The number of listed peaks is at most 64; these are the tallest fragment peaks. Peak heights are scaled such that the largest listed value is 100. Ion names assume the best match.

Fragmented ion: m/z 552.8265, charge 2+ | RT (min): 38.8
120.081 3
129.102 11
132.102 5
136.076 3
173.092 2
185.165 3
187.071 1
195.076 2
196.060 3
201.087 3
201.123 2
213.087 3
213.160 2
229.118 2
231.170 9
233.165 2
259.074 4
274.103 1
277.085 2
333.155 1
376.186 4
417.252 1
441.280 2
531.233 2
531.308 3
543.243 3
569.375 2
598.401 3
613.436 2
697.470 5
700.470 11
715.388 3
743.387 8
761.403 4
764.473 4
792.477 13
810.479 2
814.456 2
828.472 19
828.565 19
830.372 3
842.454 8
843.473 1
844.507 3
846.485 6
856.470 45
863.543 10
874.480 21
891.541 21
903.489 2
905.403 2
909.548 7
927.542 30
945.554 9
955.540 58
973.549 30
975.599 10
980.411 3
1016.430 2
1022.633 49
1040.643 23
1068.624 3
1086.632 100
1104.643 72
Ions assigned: 132.102 y1+, 231.170 y2+, 613.436 y5+, 700.470 y6+, 828.565 y7+, 975.599 y8+, 277.085 b2+, 761.403 b6+, 874.480 b7+, 973.549 b8+, 213.160 y2-H2O+, 213.087 b2-CH4SO+, 259.074 b2-H2O+, 743.387 b6-H2O+, 810.479 b7-CH4SO+, 856.470 b7-H2O+, 909.548 b8-CH4SO+, 955.540 b8-H2O+, 846.485 a7+, 945.554 a8+, 1104.643 precursor+
Putative peptide: EM(ox)KSRILVI (0.99)
Modified residues: oxidation on M2; Chemical formula: C48H89N13O14S; Precursor error: +1.1 ppm; Intensity explained: 47%; Backbone bonds with an ion: 7 of 8; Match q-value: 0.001; Protein: General transcription factor IIH subunit 3 (GTF2H3, Q13889); Protein's organism: Homo sapiens; Neutral mass: 1103.638 Da; Stretches of unproven order: R5-I6

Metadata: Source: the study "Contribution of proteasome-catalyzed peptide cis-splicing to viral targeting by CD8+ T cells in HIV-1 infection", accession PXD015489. The biological source of the sample is Homo sapiens. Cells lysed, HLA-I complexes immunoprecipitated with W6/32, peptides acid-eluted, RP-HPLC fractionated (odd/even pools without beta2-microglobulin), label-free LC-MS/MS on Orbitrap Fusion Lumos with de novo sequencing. Experimental condition: strain: C8166; material: T cell line cells; treatment: uninfected; extract: HLA class I-bound peptides (W6/32 immunoprecipitation). Protease treatment was omitted before the peptides were measured. The spectra were recorded on Orbitrap Fusion Lumos.